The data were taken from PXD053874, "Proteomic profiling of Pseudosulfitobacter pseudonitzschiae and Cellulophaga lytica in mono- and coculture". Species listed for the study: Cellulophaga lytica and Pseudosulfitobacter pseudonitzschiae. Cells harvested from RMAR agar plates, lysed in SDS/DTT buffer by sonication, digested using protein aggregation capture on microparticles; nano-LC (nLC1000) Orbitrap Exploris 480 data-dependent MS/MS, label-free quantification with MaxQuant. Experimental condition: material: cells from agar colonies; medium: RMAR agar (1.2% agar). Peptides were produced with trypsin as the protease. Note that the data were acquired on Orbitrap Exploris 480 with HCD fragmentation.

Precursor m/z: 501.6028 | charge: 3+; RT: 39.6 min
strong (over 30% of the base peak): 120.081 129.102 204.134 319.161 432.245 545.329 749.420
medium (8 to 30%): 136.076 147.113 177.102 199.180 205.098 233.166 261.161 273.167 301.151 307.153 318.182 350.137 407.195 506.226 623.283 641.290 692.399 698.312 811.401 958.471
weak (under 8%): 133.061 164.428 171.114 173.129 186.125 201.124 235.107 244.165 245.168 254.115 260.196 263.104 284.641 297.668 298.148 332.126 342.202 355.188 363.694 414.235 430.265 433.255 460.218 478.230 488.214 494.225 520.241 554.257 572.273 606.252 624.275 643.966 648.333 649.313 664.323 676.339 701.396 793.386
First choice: YKDFSLGFLIDGK
How sure: confident
Molecular formula: C72H107N15O20
Theoretical neutral mass: 1501.7817 Da
Mass error: +3.2 ppm
Protein match: TonB-dependent receptor plug (Celly_2339, F0RGV4)
Protein positions: 874-886
Protein's organism: Cellulophaga lytica
Precursor neutral mass: 1501.787 Da
Order not shown by the fragments: Y1-D3
Ion assignments: imm F at 120.08; y5 at 545.33; y4 at 432.25; y7 at 749.42; y3 at 319.16; y2 at 204.13; y1-H2O at 129.10; y6 at 692.40; GF-CO internal at 177.10; LGF internal at 318.18; b7 at 811.40; imm Y at 136.08; b5 at 641.29; FL-CO internal at 233.17; b8 at 958.47; b5-H2O at 623.28; y1 at 147.11; y3-H2O at 301.15; GF internal at 205.10; DFS internal at 350.14; y5²⁺ at 273.17; FL internal at 261.16; b3 at 407.20; y4-H2O at 414.24; y2-H2O at 186.13; DFS-H2O internal at 332.13; FS internal at 235.11; LID internal at 342.20; SL-CO internal at 173.13; KDFS internal at 478.23; b7-H2O at 793.39; SL internal at 201.12; DF internal at 263.10; b4 at 554.26; LG internal at 171.11; b5-NH3 at 624.28